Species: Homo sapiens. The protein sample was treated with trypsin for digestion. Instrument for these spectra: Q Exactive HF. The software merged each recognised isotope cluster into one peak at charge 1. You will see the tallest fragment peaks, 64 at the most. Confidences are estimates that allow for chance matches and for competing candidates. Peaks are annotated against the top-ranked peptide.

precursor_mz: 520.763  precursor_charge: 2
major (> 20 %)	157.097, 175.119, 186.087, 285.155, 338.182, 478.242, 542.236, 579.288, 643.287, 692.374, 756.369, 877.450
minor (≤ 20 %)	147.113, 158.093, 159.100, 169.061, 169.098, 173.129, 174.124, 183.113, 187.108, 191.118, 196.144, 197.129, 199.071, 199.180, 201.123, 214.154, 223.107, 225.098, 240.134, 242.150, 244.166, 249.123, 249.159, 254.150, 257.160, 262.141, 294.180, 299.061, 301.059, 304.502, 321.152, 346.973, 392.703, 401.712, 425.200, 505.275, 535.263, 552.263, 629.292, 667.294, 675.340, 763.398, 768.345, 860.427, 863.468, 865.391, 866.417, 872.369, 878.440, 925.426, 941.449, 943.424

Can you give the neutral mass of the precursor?
First m/z − 1.00728, then × 2: 1039.511 Da.

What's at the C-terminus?
The residue is arginine (R).

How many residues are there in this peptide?
The peptide has 9 residues.

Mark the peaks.
- y1, 175.119
- y2, 338.182
- y4, 542.236
- y5, 643.287
- y6, 756.369
- y8, 941.449
- b2, 157.097
- b3, 285.155
- y1-NH3, 158.093
- y2-NH3, 321.152
- y4-CH4SO, 478.242
- y5-CH4SO, 579.288
- y6-CH4SO, 692.374
- y8-CH4SO, 877.450
- a3, 257.160

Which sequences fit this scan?
VGQLTGM(+15.99)YR (firm)

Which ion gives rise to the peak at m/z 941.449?
You are looking at y8 at m/z 941.449, which corresponds to the last 8 residues (GQLTGMYR), charge 1+.

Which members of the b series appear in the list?
b2 and b3.

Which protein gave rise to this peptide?
Pre-mRNA-processing-splicing factor 8 (PRPF8, Q6P2Q9), residues 585 to 593.